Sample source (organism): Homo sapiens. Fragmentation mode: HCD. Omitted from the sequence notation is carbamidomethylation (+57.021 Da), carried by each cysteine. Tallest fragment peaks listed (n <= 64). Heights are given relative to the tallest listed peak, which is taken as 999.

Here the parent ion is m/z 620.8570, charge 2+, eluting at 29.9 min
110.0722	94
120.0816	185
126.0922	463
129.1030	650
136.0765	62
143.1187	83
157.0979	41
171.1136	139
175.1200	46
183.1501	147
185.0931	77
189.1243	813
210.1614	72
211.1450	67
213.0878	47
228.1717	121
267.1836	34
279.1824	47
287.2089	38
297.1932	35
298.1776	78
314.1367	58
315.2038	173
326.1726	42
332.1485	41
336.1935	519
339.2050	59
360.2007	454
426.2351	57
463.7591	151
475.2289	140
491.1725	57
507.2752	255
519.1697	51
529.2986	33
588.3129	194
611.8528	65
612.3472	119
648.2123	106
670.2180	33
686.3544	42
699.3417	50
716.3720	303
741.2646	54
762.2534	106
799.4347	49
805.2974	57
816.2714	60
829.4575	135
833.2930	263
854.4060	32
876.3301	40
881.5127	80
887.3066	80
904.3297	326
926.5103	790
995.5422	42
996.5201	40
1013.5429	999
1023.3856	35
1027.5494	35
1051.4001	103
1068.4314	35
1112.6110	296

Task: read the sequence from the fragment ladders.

The precursor at m/z 620.8570, charge 2+, has a neutral mass of 1239.699 Da.

y ions, from the C-terminus, starting at water plus a proton (19.018):
y1 175.1200: +156.1022 = R
y? 360.2007: +185.0807 = a gap (could be A + N, or G + Q, in either order)
y? 475.2289: +115.0282 = D
y? 588.3129: +113.0840 = L/I
y? 716.3720: +128.0591 = Q
y? 829.4575: +113.0855 = L/I
y? 926.5103: +97.0528 = P
y? 1013.5429: +87.0326 = S
y? 1112.6110: +99.0681 = V
What is left from the last y ion to MH+: 128.10 = K

Starting from a proton (1.007), the b series reads from the N-terminus:
b2 228.1717: +227.1644 = a gap (could be K + V, in either order)
b3 315.2038: +87.0321 = S
b? 881.5127: +566.3089 = a gap that this step does not resolve

That gives KVSPLQLD[185.0807 Da]R; these steps do not settle the rest. L = Leu or Ile.

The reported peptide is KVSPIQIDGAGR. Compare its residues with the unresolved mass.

Gap 185.0807 -> GAG (185.080)
Whole peptide: calculated 1239.694 Da, measured 1239.699.

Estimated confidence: confident, 99%
Fragment annotation: 1013.5429 [y10] | 926.5103 [y9] | 360.2007 [y4] | 716.3720 [y7] | 1112.6110 [y11] | 507.2752 [y10^2] | 588.3129 [y6] | 315.2038 [b3] | 463.7591 [y9^2] | 475.2289 [y5] | 829.4575 [y8] | 228.1717 [b2] | 612.3472 [p-NH3^2] | 881.5127 [b8] | 298.1776 [b3-NH3] | 185.0931 [internal SP] | 210.1614 [b2-H2O] | 211.1450 [b2-NH3] | 611.8528 [p-H2O^2] | 339.2050 [internal PIQ] | 426.2351 [internal SPIQ] | 699.3417 [y7-NH3] | 175.1200 [y1] | 157.0979 [internal SP-CO] | 996.5201 [y10-NH3] | 287.2089 [a3] | 297.1932 [b3-H2O]